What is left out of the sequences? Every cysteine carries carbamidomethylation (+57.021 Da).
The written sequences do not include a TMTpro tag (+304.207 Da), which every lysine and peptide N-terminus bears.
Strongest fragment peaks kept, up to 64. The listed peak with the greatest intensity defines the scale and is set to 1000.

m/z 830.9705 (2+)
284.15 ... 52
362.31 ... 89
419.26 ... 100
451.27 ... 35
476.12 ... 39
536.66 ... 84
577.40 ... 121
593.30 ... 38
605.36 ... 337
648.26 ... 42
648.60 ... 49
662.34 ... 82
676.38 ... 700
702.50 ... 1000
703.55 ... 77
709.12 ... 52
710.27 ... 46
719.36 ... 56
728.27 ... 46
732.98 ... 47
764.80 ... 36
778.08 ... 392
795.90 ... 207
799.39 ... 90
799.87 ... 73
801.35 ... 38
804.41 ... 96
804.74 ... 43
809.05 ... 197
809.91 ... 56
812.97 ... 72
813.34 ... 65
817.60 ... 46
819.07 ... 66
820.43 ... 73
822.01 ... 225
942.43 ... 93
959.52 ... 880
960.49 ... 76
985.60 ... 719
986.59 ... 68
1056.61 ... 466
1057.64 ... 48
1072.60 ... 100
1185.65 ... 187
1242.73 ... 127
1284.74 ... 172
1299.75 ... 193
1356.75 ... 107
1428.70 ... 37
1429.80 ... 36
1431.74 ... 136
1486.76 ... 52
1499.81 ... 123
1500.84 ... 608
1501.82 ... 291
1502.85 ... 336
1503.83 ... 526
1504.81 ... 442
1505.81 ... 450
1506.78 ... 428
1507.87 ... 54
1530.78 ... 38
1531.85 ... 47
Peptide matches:
1. GGWAPADLLVTTR - very strong, 99%
Theoretical neutral mass: 1659.9269 Da | Precursor error: -0.3 ppm | Explained intensity: 50% | Bond coverage: 10 of 12 | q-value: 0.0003 | Precursor neutral mass: 1659.926 Da | Stretches of unproven order: P5-A6
Peak assignments:
ion	m/z
b1	362.31
b2	419.26
a3	577.40
b3	605.36
a4	648.26
b4	676.38
y6	702.50
y6 M+1	703.55
y7	817.60
precursor-H2O++	822.01
b7	959.52
b7 M+1	960.49
y9	985.60
y9 M+1	986.59
y10	1056.61
y10 M+1	1057.64
b8	1072.60
b9	1185.65
y11	1242.73
b10	1284.74
y12	1299.75
b12	1486.76

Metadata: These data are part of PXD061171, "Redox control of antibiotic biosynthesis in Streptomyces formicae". Material from Streptomyces formicae was analysed. Conditions of this sample: material: whole-cell biomass; medium: SFM agar; time: 5 days growth. Protease used: trypsin. Fragmentation by CID; spectra measured on Orbitrap Eclipse. Fragment m/z values are accurate only to about 0.5.